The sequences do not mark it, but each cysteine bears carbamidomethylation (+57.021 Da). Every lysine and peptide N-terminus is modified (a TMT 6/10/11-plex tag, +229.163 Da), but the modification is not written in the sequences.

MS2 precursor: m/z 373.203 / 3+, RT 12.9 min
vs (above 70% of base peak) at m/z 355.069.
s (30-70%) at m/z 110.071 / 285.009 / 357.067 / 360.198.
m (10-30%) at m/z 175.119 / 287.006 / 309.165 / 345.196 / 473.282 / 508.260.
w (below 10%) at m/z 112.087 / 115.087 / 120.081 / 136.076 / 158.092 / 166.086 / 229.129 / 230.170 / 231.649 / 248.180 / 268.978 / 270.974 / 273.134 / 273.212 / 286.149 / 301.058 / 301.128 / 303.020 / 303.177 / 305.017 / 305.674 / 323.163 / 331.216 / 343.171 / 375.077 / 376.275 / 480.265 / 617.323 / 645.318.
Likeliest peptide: DYHLGGAR
Chance of being right: 0.99
PTMs: only the fixed ones | Formula: C46[13C]4H77N14[15N]O14 | Calculated monoisotopic mass: 1116.5879 Da | Share of listed intensity explained: 47% | Cleavages seen: 6 of 7 | Protein match: DUF362 domain-containing protein (E8L03_09475, A0ABX6NEW8) | Position in protein: 222-229 | Measured neutral mass: 1116.587 Da | Stretches of unproven order: G6-A7
Matched peaks:
175.119	y1
303.177	y3
360.198	y4
473.282	y5
305.674	y6++
345.196	b1
508.260	b2
645.318	b3
323.163	b3++
158.092	y1-NH3
229.129	y2-NH3
286.149	y3-NH3
343.171	y4-NH3
480.265	a2
617.323	a3
273.134	YH-CO internal
301.128	YH internal
110.071	immonium H
112.087	immonium R-NH3
136.076	immonium Y
230.170	intact tag

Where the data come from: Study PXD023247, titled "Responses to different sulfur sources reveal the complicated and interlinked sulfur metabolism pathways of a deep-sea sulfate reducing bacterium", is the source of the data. The specimen is from Oceanidesulfovibrio marinus. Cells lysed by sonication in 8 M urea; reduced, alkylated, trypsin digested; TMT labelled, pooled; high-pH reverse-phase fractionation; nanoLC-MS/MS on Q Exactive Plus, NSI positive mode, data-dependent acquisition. Conditions of this sample: run type: fraction series; strain: CS1; material: cells. The protease used was trypsin. Spectra from Q Exactive Plus, fragmentation method HCD.